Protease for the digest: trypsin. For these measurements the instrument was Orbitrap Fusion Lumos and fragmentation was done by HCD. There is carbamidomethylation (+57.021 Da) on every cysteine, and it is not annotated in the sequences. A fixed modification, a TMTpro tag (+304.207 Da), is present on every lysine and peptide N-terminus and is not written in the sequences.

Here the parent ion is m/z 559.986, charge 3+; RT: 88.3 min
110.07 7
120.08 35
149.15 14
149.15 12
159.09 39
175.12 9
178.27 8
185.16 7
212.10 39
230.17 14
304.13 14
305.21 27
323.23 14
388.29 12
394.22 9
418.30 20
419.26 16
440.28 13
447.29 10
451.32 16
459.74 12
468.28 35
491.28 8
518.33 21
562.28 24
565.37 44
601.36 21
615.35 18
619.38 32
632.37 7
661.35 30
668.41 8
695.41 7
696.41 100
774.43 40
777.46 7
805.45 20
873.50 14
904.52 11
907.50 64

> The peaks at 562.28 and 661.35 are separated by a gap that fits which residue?
Peak-to-peak difference 99.07; matches valine (V), residue mass 99.07.

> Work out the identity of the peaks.
175.12 y_1+ +R; 562.28 y_4+ +NLC; 661.35 y_5+ +V; 774.43 y_6+ +I; 873.50 y_7+ +V; 419.26 b_1+ +N; 518.33 b_2+ +V; 619.38 b_3+ +T; 805.45 b_4+ +W; 904.52 b_5+ +V; 601.36 b_3-H2O+; 777.46 a_4+; 159.09 immonium W; 305.21 whole tag

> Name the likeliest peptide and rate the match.
NVTWVIVNLCR, 0.99

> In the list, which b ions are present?
b1, b2, b3, b4 and b5.

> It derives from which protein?
Importin subunit alpha-4 (Kpna3, O35344), residues 219 to 229.

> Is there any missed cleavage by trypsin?
None.

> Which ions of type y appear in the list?
y1, y4, y5, y6 and y7.